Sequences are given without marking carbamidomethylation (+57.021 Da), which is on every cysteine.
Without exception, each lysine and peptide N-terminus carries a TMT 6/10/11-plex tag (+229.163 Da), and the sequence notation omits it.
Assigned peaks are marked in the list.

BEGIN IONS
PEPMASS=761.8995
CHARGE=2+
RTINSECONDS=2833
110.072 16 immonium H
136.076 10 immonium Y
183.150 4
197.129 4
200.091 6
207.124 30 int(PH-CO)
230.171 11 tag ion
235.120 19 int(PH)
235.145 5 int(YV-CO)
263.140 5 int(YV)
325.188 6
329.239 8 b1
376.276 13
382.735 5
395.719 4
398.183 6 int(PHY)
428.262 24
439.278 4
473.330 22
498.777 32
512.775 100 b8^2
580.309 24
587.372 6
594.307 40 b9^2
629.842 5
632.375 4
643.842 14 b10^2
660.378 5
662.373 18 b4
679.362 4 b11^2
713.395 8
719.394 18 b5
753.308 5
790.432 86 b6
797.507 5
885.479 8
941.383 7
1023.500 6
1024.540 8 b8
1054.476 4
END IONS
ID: VFADGAPHYVAF
Confidence in the match: high, 99%
Formula: C71[13C]4H104N15[15N]O18; Calculated monoisotopic mass: 1521.7819 Da; Precursor mass error: +1.7 ppm; Source protein: Laminin subunit alpha-5 (Lama5, F1MAN8); Location: 3195-3206; Protein's organism: Rattus norvegicus; Precursor neutral mass: 1521.784 Da

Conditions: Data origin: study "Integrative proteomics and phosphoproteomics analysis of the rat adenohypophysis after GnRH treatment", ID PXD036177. Organism of origin: Rattus norvegicus. Sample conditions: material: adenohypophysis; multiplexed conditions: negative control and GnRH (gonadorelin) treated. Digestion enzyme: trypsin. Acquisition: HCD on Q Exactive HF.